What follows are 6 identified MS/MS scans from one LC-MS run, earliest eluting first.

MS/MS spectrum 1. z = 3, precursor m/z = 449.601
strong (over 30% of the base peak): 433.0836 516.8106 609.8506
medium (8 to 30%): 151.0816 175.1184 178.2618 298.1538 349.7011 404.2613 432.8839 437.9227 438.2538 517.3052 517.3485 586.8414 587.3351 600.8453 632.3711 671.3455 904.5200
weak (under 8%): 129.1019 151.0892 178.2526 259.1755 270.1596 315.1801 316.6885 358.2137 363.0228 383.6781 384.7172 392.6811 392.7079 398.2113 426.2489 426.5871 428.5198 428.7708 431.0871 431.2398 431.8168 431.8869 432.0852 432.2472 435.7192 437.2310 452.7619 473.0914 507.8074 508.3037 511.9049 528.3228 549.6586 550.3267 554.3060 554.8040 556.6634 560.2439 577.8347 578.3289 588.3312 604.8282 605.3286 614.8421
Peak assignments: 175.1184 -> y1 +R, 404.2613 -> y3 +TK, 517.3485 -> y4 +L, 259.1755 -> y4^2+, 632.3711 -> y5 +D, 316.6885 -> y5^2+, 904.5200 -> y8 +SGK, 452.7619 -> y8^2+, 516.8106 -> y9^2+ +K, 609.8506 -> y10^2+ +W, 315.1801 -> b2 +KW, 587.3351 -> b5 +KSG, 358.2137 -> b6^2+ +K, 586.8414 -> b10^2+, 507.8074 -> y9-18^2+, 600.8453 -> y10-18^2+, 298.1538 -> b2-17, 426.2489 -> b3-17, 349.7011 -> b6-17^2+, 577.8347 -> b10-18^2+, 578.3289 -> b10-17^2+
Top candidate: KWKSGKDLTKR [very high]
Calculated mass: 1345.7830 Da; Bond coverage: 8 of 10; Source protein: Protein SET (SET, Q01105)

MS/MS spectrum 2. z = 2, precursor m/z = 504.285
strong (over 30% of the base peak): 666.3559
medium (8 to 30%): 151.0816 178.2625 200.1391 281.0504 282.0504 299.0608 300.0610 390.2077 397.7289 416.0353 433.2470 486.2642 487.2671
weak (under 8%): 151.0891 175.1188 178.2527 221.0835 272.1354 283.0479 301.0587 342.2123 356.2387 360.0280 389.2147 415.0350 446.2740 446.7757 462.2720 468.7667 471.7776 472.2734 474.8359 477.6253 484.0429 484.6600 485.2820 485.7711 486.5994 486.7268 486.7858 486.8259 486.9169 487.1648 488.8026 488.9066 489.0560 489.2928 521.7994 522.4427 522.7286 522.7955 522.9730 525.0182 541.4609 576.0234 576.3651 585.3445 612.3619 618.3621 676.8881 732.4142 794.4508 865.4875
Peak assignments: 175.1188 -> y1 +R, 390.2077 -> y3 +TN, 666.3559 -> y5 +YL, 794.4508 -> y6 +K, 397.7289 -> y6^2+, 865.4875 -> y7 +A, 433.2470 -> y7^2+, 468.7667 -> y8^2+ +A, 342.2123 -> b4, 618.3621 -> b6 +YL, 272.1354 -> y2-17, 485.2820 -> y4-18, 486.2642 -> y4-17, 389.2147 -> y6-17^2+, 487.2671 -> b5-18, 200.1391 -> int AK
Top candidate: AAAKYLTNR [very high]
Calculated mass: 1006.5560 Da; Bond coverage: 6 of 8; Source protein: Iron-responsive element-binding protein 2 (IREB2, P48200)

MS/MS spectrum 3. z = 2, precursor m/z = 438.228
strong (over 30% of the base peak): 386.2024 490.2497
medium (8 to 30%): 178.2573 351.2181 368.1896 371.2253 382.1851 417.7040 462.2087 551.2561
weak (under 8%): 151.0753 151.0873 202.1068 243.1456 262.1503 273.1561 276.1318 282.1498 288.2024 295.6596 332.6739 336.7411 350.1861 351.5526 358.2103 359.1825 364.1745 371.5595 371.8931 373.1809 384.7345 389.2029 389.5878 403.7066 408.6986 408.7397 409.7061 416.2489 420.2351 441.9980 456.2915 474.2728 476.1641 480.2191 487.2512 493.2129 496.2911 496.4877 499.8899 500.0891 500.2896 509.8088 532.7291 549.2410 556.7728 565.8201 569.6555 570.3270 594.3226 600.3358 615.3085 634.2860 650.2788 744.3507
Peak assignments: 389.2029 -> y3 +QEL, 490.2497 -> y4 +T, 386.2024 -> b5, 487.2512 -> b6 +T, 615.3085 -> b7 +Q, 744.3507 -> b8 +E, 368.1896 -> b5-18, 358.2103 -> a5
Top candidate: SAAGVTQEL [high]
Calculated mass: 874.4396 Da; Bond coverage: 4 of 8; Source protein: Gamma-aminobutyric acid receptor subunit delta (GABRD, O14764)

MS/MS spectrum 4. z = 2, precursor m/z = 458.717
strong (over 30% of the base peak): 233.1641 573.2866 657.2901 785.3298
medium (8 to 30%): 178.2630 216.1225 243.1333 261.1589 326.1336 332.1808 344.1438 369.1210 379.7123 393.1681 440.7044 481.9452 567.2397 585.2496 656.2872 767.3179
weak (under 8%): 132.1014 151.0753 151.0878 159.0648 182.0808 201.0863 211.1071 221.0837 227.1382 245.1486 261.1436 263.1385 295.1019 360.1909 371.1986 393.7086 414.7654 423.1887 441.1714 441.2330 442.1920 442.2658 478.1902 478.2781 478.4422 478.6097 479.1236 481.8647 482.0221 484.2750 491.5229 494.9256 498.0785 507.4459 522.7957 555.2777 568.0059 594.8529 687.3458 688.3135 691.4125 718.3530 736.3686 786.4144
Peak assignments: 132.1014 -> y1 +L, 261.1436 -> y2 +E, 332.1808 -> y3 +A, 573.2866 -> y6 +PGS, 688.3135 -> y7 +D, 344.1438 -> b3 +EVD, 585.2496 -> b6 +PGS, 656.2872 -> b7 +A, 785.3298 -> b8 +E, 243.1333 -> y2-18, 555.2777 -> y6-18, 211.1071 -> b2-18, 326.1336 -> b3-18, 423.1887 -> b4-18, 567.2397 -> b6-18, 767.3179 -> b8-18, 442.1920 -> int PGSAE
Top candidate: EVDPGSAEL [very high]
Calculated mass: 915.4185 Da; Bond coverage: 5 of 8; Source protein: Fatty acid synthase (FASN, P49327)

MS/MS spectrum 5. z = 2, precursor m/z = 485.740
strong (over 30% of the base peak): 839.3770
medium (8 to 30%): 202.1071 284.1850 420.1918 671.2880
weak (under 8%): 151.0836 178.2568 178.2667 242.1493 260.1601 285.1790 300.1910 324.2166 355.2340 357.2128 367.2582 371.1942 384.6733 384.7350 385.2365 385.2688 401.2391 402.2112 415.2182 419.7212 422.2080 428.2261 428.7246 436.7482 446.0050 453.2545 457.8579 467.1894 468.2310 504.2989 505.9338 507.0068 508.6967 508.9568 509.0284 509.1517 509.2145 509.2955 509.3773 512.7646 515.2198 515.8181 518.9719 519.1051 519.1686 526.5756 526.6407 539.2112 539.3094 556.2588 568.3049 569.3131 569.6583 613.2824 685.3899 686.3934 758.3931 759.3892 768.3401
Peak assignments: 300.1910 -> y3 +PAL, 415.2182 -> y4 +D, 556.2588 -> b5, 671.2880 -> b6 +D, 768.3401 -> b7 +P, 839.3770 -> b8 +A
Top candidate: LPSEEDPAL [very high]
Calculated mass: 969.4655 Da; Bond coverage: 4 of 8; Source protein: FERM domain-containing protein 4B (FRMD4B, Q9Y2L6)

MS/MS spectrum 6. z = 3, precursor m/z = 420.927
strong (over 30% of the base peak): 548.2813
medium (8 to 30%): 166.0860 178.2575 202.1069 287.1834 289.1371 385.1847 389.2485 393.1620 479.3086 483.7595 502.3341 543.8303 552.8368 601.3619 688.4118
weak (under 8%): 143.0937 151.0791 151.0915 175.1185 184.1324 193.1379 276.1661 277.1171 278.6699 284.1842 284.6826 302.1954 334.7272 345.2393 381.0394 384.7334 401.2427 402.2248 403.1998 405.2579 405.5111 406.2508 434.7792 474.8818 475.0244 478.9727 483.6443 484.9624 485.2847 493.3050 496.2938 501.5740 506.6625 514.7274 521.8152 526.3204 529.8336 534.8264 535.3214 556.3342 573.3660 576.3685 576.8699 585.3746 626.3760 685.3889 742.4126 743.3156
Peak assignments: 175.1185 -> y1 +R, 276.1661 -> y2 +T, 389.2485 -> y3 +L, 502.3341 -> y4 +I, 688.4118 -> y5 +W, 496.2938 -> y7^2+ +FR, 552.8368 -> y8^2+ +L, 573.3660 -> b4, 287.1834 -> b4^2+, 493.3050 -> b7^2+ +WIL, 543.8303 -> b8^2+ +T, 556.3342 -> b4-17, 278.6699 -> b4-17^2+, 742.4126 -> b5-17, 534.8264 -> b8-18^2+, 535.3214 -> b8-17^2+
Top candidate: RLFRWILTR [very high]
Calculated mass: 1259.7615 Da; Bond coverage: 7 of 8; Source protein: Myosin-11 (MYH11, P35749)

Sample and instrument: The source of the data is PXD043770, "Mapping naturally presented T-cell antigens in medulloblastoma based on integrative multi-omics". Species: Homo sapiens. Sample conditions: material: brain tumor tissue; clinical group: medulloblastoma; extract: HLA class I immunoprecipitation (W6/32). Sample preparation did not include digestion with a protease. Instrument: Orbitrap Fusion Lumos, CID.